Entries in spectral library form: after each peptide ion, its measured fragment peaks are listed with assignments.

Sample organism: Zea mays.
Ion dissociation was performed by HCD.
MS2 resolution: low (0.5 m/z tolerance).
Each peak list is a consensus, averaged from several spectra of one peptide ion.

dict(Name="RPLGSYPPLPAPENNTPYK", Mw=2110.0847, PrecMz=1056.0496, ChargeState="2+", msms=[(129.3, 16, "a1 or y1-18"), (136.0, 11), (147.2, 14, "y1"), (233.1, 18), (261.2, 15), (310.2, 10, "y2"), (407.3, 100, "y3"), (408.3, 25, "y3 M+1"), (508.4, 13, "y4"), (646.5, 21, "a6"), (674.5, 49, "b6"), (675.4, 19, "b6 M+1"), (729.9, 10), (736.3, 15), (784.2, 44), (785.0, 13), (832.4, 20), (833.2, 22), (853.6, 13), (881.3, 82), (881.9, 24), (882.5, 26), (918.7, 26), (919.7, 39), (920.5, 14), (945.7, 12), (953.7, 35), (954.7, 19), (962.6, 40, "y8"), (963.6, 18), (970.6, 10), (981.7, 68, "b9"), (982.7, 34, "b9 M+1"), (1002.0, 10), (1025.6, 10), (1033.8, 10), (1034.8, 15), (1038.7, 26), (1047.5, 83, "prec-18^2"), (1048.1, 44), (1048.7, 17), (1058.6, 13), (1059.6, 10), (1121.6, 20), (1122.8, 15), (1130.6, 36, "y10"), (1131.7, 22), (1132.7, 11), (1149.7, 50, "b11"), (1150.7, 33, "b11 M+1"), (1375.8, 17, "b13"), (1376.9, 11, "b13 M+1"), (1437.8, 14, "y13"), (1438.8, 24), (1566.9, 13), (1568.0, 11), (1661.0, 11), (1662.0, 11), (1677.0, 15, "a16"), (1678.1, 19), (1686.9, 10, "b16-18"), (1687.9, 13, "y15"), (1705.0, 26, "b16"), (1706.1, 26, "b16 M+1")])
Match probability: 0.99

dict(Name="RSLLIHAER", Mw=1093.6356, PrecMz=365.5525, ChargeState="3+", msms=[(129.3, 11), (130.2, 4), (136.0, 4), (138.2, 4), (140.3, 5), (147.2, 9), (155.2, 5), (157.1, 11, "y1-18"), (158.1, 14, "y1-17"), (166.1, 6), (173.1, 15), (175.1, 78, "y1"), (176.1, 5), (181.1, 14), (185.1, 6), (199.2, 13), (201.1, 15), (209.1, 33, "y5^3"), (210.0, 6), (224.1, 4), (226.2, 8, "b2-18"), (227.1, 23), (234.2, 5), (244.2, 16, "b2"), (251.2, 7), (256.7, 49, "y4^2"), (269.2, 7), (287.1, 7, "y2-17"), (288.0, 8), (298.3, 4), (304.2, 13, "y2"), (312.3, 5), (320.2, 14), (322.3, 4), (329.3, 40, "a3"), (330.3, 7), (338.3, 6), (339.3, 6, "b3-18"), (340.2, 21, "b3-17"), (341.2, 5), (355.3, 4), (356.3, 12), (357.3, 71, "b3"), (358.2, 16), (375.3, 89, "y3"), (376.3, 11, "y3 M+1"), (425.3, 10), (442.4, 98), (443.4, 17), (452.4, 5), (453.3, 12), (469.4, 8), (470.4, 100, "b4"), (471.4, 16, "b4 M+1"), (477.3, 5), (495.3, 10, "y4-17"), (512.3, 70, "y4"), (513.3, 12, "y4 M+1"), (538.5, 8), (555.5, 67), (556.5, 14), (583.5, 31, "b5"), (584.5, 6, "b5 M+1"), (625.4, 11, "y5")])
Match probability: 0.99

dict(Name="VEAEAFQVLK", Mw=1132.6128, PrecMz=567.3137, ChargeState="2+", msms=[(129.5, 19), (130.3, 8), (147.2, 31, "y1"), (167.1, 16), (173.1, 11), (183.2, 11), (184.1, 6), (195.1, 26), (199.1, 8), (201.2, 100, "a2"), (217.1, 8), (229.2, 59, "b2"), (230.2, 6), (242.2, 6, "y2-18"), (259.1, 18), (260.2, 30, "y2"), (272.2, 9, "a3"), (276.2, 12), (284.2, 8), (300.2, 11, "b3"), (312.2, 6), (316.3, 5), (328.2, 6), (346.2, 10), (347.2, 11), (359.3, 14, "y3"), (373.3, 9), (375.3, 6), (383.2, 9), (429.3, 6, "b4"), (444.4, 21), (446.3, 7), (457.2, 11), (470.3, 6, "y4-17"), (475.3, 10), (486.3, 8), (487.4, 9, "y4"), (526.5, 18), (543.5, 23), (547.4, 8), (558.5, 41, "prec-18^2"), (573.4, 8), (574.3, 7), (599.5, 6), (634.5, 19, "y5"), (642.6, 21), (646.4, 11), (672.4, 8), (679.5, 6), (705.5, 33, "y6"), (706.5, 7, "y6 M+1"), (743.4, 20), (744.5, 7), (771.6, 8), (775.5, 6, "b7"), (834.6, 23, "y7"), (835.6, 6, "y7 M+1"), (856.5, 14, "b8-18"), (858.6, 31), (859.6, 9), (905.6, 86, "y8"), (906.6, 26, "y8 M+1"), (1034.6, 17, "y9"), (1035.6, 6, "y9 M+1")])
Match probability: 0.99